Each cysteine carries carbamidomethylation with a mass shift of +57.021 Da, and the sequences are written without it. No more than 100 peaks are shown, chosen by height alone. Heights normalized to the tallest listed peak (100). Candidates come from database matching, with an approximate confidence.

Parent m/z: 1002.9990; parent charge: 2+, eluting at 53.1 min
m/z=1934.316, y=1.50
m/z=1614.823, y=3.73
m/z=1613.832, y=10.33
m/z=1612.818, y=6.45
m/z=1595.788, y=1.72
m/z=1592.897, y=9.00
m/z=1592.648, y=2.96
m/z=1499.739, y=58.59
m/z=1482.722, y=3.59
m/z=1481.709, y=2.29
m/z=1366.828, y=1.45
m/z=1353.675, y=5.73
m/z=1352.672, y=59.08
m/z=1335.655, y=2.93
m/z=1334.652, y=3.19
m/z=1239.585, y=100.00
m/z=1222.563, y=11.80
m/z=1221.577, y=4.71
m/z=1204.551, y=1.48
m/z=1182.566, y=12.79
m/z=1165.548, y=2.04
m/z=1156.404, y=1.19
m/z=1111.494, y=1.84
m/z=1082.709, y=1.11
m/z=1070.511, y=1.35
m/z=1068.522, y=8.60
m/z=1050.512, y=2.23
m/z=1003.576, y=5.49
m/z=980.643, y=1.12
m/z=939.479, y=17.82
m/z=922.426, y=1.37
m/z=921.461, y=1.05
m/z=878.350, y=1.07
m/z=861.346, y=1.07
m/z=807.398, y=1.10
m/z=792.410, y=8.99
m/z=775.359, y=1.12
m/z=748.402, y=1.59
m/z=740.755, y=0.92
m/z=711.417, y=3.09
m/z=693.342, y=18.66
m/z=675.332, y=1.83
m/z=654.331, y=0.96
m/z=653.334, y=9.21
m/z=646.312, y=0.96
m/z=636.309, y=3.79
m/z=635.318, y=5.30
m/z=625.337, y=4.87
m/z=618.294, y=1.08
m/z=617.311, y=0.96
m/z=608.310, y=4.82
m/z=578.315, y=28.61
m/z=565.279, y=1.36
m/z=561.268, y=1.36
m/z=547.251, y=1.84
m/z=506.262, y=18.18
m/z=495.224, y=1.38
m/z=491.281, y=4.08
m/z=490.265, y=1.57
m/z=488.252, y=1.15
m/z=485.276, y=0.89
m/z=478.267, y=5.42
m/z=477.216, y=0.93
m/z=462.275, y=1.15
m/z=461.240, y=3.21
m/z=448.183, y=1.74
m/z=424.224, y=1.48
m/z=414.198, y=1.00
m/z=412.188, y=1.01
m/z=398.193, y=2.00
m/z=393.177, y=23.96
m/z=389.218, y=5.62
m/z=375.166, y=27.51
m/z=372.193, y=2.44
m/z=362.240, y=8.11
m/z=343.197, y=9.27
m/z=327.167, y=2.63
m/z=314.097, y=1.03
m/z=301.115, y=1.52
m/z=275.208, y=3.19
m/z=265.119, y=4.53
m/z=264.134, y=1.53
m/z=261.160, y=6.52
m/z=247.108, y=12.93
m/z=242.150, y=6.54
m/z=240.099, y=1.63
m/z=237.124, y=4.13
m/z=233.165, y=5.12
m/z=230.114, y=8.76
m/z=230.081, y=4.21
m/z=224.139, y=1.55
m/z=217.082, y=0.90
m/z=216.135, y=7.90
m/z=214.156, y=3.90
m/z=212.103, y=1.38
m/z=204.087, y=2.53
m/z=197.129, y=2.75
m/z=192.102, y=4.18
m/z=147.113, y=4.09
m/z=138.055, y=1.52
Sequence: YTQLFIGNEFVDSESKK - secure, 99%
Backbone bonds with an ion: 16 of 16
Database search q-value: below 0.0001
Neutral mass: 2003.983 Da
Stretches of unproven order: none
Annotation:
y1: 147.113
y2: 275.208
y3: 362.240
y4: 491.281
y5: 578.315
y6: 693.342
y7: 792.410
y8: 939.479
y9: 1068.522
y10: 1182.566
y11: 1239.585
y12: 1352.672
y13: 1499.739
y14: 1612.818
y16++: 921.461
b2: 265.119
b3: 393.177
b4: 506.262
b5: 653.334
y6-H2O: 675.332
y8-H2O++: 461.240
y9-H2O: 1050.512
y10-NH3: 1165.548
y11-H2O: 1221.577
y11-NH3: 1222.563
y12-H2O: 1334.652
y13-NH3: 1482.722
y14-NH3: 1595.788
b2-H2O: 247.108
b3-H2O: 375.166
b4-H2O: 488.252
b5-H2O: 635.318
b5-NH3: 636.309
b6-H2O: 748.402
a2: 237.124
a4: 478.267
a5: 625.337
internal-TQ-H2O: 212.103
internal-QL-CO: 214.156
internal-SK: 216.135
internal-SE: 217.082
internal-TQ: 230.114
internal-LF-CO: 233.165
internal-QL: 242.150
internal-LF: 261.160
internal-GNE: 301.115
internal-TQL: 343.197
internal-QLF: 389.218
internal-IGNE: 414.198
internal-GNEF: 448.183
internal-TQLF: 490.265
y12-H2O 13C: 1335.655
y12 13C: 1353.675
y14 13C: 1613.832
y14 13C2: 1614.823

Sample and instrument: The sample was sourced from Schistosoma mansoni. Sample details: material: esophageal fragment; time: adult, 45 days after mouse infection. Proteolysis: trypsin.